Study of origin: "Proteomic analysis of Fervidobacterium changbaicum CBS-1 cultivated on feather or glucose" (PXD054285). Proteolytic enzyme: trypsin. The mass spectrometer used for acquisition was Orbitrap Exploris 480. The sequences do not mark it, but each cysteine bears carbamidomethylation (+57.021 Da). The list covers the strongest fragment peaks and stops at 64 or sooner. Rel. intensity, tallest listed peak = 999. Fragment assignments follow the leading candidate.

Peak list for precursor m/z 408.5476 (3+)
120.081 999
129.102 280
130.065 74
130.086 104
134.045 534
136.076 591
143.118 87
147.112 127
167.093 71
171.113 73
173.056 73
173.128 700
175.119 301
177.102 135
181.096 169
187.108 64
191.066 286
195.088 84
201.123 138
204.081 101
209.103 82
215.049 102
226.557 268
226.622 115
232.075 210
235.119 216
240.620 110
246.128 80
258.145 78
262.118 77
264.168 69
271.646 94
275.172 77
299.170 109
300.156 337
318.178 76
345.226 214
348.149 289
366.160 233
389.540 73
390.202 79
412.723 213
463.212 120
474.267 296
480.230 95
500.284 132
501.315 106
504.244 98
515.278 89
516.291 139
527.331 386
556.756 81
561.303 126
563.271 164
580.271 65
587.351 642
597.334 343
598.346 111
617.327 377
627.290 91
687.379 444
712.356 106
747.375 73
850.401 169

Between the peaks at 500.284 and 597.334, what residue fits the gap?
Gap: 97.050 | Match: proline (P) | Residue mass: 97.053

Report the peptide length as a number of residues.
Its length is 10 residues.

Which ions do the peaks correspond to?
134.05 y(1)+
500.28 y(4)+
597.33 y(5)+
299.17 y(5)++
515.28 y(8)++
389.54 y(9)+++
195.09 b(2)+
480.23 b(4)+
240.62 b(4)++
627.29 b(5)+
167.09 a(2)+
120.08 F immonium

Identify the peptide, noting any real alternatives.
GHREFPIRPD
ID confidence: 95%